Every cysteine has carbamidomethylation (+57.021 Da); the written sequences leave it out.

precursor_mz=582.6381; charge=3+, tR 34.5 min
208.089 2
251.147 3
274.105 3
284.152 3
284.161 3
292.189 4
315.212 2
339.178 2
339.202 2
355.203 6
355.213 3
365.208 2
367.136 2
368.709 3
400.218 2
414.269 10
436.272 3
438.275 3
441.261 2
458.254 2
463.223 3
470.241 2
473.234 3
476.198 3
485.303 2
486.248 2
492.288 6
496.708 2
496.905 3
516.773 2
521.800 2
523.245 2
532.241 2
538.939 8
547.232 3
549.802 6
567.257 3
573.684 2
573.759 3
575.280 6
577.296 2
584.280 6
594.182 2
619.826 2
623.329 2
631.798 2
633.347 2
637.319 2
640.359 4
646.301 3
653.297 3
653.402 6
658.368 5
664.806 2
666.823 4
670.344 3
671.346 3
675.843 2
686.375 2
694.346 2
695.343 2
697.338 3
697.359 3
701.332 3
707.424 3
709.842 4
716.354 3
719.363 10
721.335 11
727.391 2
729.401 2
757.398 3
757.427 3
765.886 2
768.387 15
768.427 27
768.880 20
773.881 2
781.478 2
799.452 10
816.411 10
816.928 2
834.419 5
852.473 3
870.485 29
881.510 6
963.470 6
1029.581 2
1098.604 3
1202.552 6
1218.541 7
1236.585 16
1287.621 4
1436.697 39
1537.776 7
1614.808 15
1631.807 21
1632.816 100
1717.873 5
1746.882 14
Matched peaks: 355.213 = y3, 470.241 = y4, 584.280 = y5, 721.335 = y6, 834.419 = y7, 963.470 = y8, 575.280 = y9^2+, 1236.585 = y10, 1436.697 = y12, 768.387 = y13^2+, 1632.816 = y14, 567.257 = y5-NH3, 816.411 = y7-H2O, 473.234 = y8-H2O^2+, 666.823 = y11-NH3^2+, 709.842 = y12-H2O^2+, 1614.808 = y14-H2O, 284.161 = int PVS, 367.136 = int HND
Call: LPVSLSWELHNDHAK (prob. 0.99)
Mods: none; Formula: C79H120N22O23; Calculated monoisotopic mass: 1744.8897 Da; Precursor error: +1.6 ppm; Explained intensity: 41%; Bonds covered: 11 of 14; Protein's organism: Caulobacter vibrioides

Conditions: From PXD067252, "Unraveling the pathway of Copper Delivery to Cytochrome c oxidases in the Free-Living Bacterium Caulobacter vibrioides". Species of origin: Caulobacter vibrioides NA1000. Recorded for this sample: strain: NA1000; material: whole cells. Proteolysis was carried out with trypsin. The data come from timsTOF Pro.